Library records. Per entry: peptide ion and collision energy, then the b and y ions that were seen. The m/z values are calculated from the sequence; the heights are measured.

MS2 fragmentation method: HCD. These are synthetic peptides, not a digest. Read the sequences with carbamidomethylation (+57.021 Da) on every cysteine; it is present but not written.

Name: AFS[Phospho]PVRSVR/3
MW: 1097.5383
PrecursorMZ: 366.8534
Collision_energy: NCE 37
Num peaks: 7
175.119 779 y1
219.113 40 b2
259.164 70 y4 2+
274.187 60 y2
308.698 160 y5 2+
357.224 999 y6 2+
361.219 350 y3

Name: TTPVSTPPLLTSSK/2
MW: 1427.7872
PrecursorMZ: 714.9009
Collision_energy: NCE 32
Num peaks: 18
147.113 10 y1
203.103 90 b2
234.145 20 y2
300.155 20 b3
321.177 40 y3
399.224 20 b4
421.753 70 y8 2+
422.225 70 y4
535.309 60 y5
613.853 300 y12 2+
648.393 10 y6
664.377 10 y13 2+
745.445 100 y7
842.498 999 y8
943.546 190 y9
1030.578 749 y10
1129.646 120 y11
1226.699 120 y12

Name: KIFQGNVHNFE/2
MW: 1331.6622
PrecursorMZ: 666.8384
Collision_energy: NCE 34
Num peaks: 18
148.060 154 y1
242.186 346 b2
295.129 307 y2
389.255 115 b3
409.172 115 y3
462.756 692 b8 2+
517.313 77 b4
519.778 999 b9 2+
546.231 961 y4
593.312 192 b10 2+
645.299 77 y5
688.378 192 b6
787.446 807 b7
816.363 384 y7
924.505 307 b8
944.422 192 y8
1091.490 615 y9
1204.575 154 y10

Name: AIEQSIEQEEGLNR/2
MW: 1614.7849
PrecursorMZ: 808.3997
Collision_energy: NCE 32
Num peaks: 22
175.119 170 y1
185.128 559 b2
289.162 220 y2
314.171 210 b3
402.246 70 y3
442.230 90 b4
459.267 519 y4
529.262 140 b5
588.310 350 y5
642.346 20 b6
651.818 20 y11 2+
716.339 10 y12 2+
717.353 360 y6
771.388 20 b7
845.411 490 y7
974.454 999 y8
1028.490 10 b9
1087.538 400 y9
1157.532 70 b10
1174.570 689 y10
1302.628 170 y11
1431.671 150 y12

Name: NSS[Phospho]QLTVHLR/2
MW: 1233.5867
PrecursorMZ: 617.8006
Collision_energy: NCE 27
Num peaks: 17
175.119 180 y1
202.082 160 b2
288.203 210 y2
369.081 80 b3
369.735 50 y6 2+
425.262 769 y3
433.764 330 y7 2+
497.139 60 b4
517.263 160 y8 2+
524.330 360 y4
610.223 60 b5
625.378 999 y5
738.462 490 y6
866.521 959 y7
947.398 50 b8
1033.519 110 y8
1060.482 30 b9

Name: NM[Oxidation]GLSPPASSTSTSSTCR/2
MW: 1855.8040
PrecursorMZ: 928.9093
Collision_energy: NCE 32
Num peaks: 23
175.119 30 y1
262.086 390 b2
319.107 290 b3
432.191 100 b4
436.197 10 y3
519.223 100 b5
523.229 30 y4
610.261 40 y5
616.276 10 b6
621.275 80 y12 2+
669.801 919 y13 2+
711.309 40 y6
713.329 20 b7
798.341 60 y7
899.389 50 y8
986.421 90 y9
1073.453 120 y10
1144.490 60 y11
1241.543 260 y12
1338.595 999 y13
1425.627 410 y14
1538.712 30 y15
1595.733 90 y16

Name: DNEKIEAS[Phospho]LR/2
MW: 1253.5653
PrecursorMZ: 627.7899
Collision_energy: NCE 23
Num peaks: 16
175.119 240 y1
230.077 130 b2
288.203 619 y2
359.120 250 b3
448.734 130 y7 2+
455.201 150 y3
487.215 160 b4
513.255 180 y8 2+
526.238 160 y4
570.276 999 y9 2+
600.299 370 b5
655.281 290 y5
729.341 290 b6
768.365 500 y6
800.378 110 b7
896.460 160 y7

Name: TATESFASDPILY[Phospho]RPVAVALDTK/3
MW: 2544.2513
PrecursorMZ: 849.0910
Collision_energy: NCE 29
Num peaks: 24
147.113 40 y1
173.092 260 b2
248.160 320 y2
274.140 100 b3
363.187 70 y3
403.182 50 b4
476.271 80 y4
490.214 60 b5
547.309 120 y5
637.283 30 b6
646.377 40 y6
656.837 40 y11 2+
713.379 90 y12 2+
717.414 80 y7
818.447 999 y14 2+
875.961 180 y15 2+
913.535 40 y9
919.477 480 y16 2+
954.995 519 y17 2+
1028.529 300 y18 2+
1072.045 400 y19 2+
1136.567 40 y20 2+
1187.091 80 y21 2+
1312.666 40 y11

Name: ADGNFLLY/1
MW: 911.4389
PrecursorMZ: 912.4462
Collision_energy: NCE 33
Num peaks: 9
182.081 36 y1
187.071 161 b2
244.093 54 b3
295.165 214 y2
358.136 518 b4
408.249 18 y3
505.204 999 b5
618.288 500 b6
731.372 107 b7

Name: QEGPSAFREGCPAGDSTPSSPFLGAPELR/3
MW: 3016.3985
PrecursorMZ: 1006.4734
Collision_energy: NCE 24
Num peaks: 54
175.119 40 y1
258.108 150 b2
288.203 80 y2
315.130 60 b3
500.285 160 y9 2+
514.298 300 y4
530.246 10 b10 2+
543.801 70 y10 2+
570.252 20 b6
585.336 80 y5
610.262 30 b11 2+
635.843 629 y12 2+
642.357 380 y6
686.367 100 y13 2+
694.307 70 b13 2+
717.320 20 b7
722.817 20 b14 2+
755.441 130 y7
780.331 110 b15 2+
815.907 10 y16 2+
823.847 80 b16 2+
873.421 20 b8
874.371 230 b17 2+
899.952 180 y18 2+
902.509 50 y8
966.413 30 b19 2+
979.967 10 y19 2+
999.562 589 y9
1002.464 30 b9
1009.929 70 b20 2+
1059.485 30 b10
1086.594 120 y10
1131.990 20 b22 2+
1151.050 40 y22 2+
1173.626 90 y11
1188.532 40 b23 2+
1217.042 20 b24 2+
1219.516 150 b11
1224.584 50 y23 2+
1252.561 40 b25 2+
1260.103 20 y24 2+
1270.679 999 y12
1303.619 10 y25 2+
1352.145 60 y26 2+
1371.727 60 y13
1380.656 150 y27 2+
1387.606 30 b13
1458.759 90 y14
1559.654 20 b15
1573.786 20 y15
1630.807 30 y16
1646.686 10 b16
1747.734 90 b17
1798.897 20 y18

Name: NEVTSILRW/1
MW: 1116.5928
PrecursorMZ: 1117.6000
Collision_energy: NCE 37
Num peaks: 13
205.097 70 y1
244.093 999 b2
343.161 819 b3
361.198 100 y2
444.209 210 b4
474.282 90 y3
531.241 80 b5
587.366 50 y4
644.325 20 b6
674.398 60 y5
775.446 40 y6
874.515 200 y7
913.510 200 b8

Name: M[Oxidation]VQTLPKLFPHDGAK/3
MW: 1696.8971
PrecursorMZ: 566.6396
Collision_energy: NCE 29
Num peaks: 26
147.113 354 y1
247.111 322 b2
275.171 226 y3
312.659 258 y6 2+
375.170 161 b3
386.193 64 y7 2+
390.198 97 y4
442.735 64 y8 2+
464.270 64 b8 2+
476.217 64 b4
506.782 64 y9 2+
527.257 161 y5
555.309 774 y10 2+
589.301 129 b5
611.851 161 y11 2+
624.310 999 y6
662.375 483 y12 2+
686.354 97 b6
712.374 64 b12 2+
726.404 999 y13 2+
771.378 322 y7
775.938 258 y14 2+
884.462 258 y8
927.533 64 b8
1012.557 32 y9
1109.610 226 y10

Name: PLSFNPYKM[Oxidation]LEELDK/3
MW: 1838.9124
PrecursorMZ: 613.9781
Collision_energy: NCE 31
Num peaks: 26
147.113 180 y1
211.144 300 b2
262.140 140 y2
298.176 100 b3
375.224 90 y3
445.245 30 b4
504.266 70 y4
511.265 60 y8 2+
547.771 20 b9 2+
559.287 200 b5
633.309 80 y5
641.323 300 y10 2+
656.340 40 b6
668.834 50 b11 2+
698.345 170 y11 2+
733.355 30 b12 2+
746.393 80 y6
771.879 110 y12 2+
815.395 999 y13 2+
819.404 50 b7
871.937 529 y14 2+
893.428 170 y7
947.499 70 b8
1021.523 80 y8
1184.587 30 y9
1281.640 100 y10